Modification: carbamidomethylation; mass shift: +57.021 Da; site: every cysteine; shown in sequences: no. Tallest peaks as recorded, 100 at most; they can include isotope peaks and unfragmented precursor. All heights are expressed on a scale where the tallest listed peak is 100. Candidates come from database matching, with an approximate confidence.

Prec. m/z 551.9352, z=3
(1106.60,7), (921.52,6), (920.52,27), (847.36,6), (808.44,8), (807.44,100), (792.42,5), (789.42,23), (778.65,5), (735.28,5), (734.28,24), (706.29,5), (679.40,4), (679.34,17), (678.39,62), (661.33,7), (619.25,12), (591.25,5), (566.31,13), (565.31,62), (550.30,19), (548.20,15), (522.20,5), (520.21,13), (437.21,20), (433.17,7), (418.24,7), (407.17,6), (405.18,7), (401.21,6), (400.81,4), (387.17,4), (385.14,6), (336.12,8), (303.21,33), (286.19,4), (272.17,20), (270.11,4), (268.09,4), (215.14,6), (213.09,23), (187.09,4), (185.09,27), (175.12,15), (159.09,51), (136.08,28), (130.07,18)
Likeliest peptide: DPDGYWIEIFDRK
Match confidence: 0.98
PTMs: none
Calculated mass: 1652.7835 Da
Matched intensity: 79%
Precursor neutral mass: 1652.784 Da
Residues whose order the peaks leave open: D1-P2, D3-G4, R12-K13
Fragment assignments: y2 +RK at 303.21, y3 +D at 418.24, y4 +F at 565.31, y5 +I at 678.39, y6 +E at 807.44, y7 +I at 920.52, y8 +W at 1106.60, b2 +DP at 213.09, b4 +DG at 385.14, b5 +Y at 548.20, b6 +W at 734.28, b7 +I at 847.36, y2-NH3 at 286.19, y3-NH3 at 401.21, y6-H2O at 789.42, a2 at 185.09, a5 at 520.21, a6 at 706.29, internal PDG at 270.11, internal DGY at 336.12, internal GYW at 407.17, internal PDGY at 433.17, internal DGYW at 522.20, internal PDGYW at 619.25, Y immonium at 136.08, W immonium at 159.09, y4 isotope at 566.31, y5 isotope at 679.40, b6 isotope at 735.28, y6 isotope at 808.44, y7 isotope at 921.52

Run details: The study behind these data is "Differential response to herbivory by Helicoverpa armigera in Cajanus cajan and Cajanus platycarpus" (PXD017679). The material is from Cajanus cajan. Leaf protein extraction, FASP digestion with trypsin, C18 stage-tip cleanup, LC-MS/MS on Q Exactive HF. Sample details: material: leaf. Protein cleavage by trypsin. These spectra were measured on Q Exactive HF.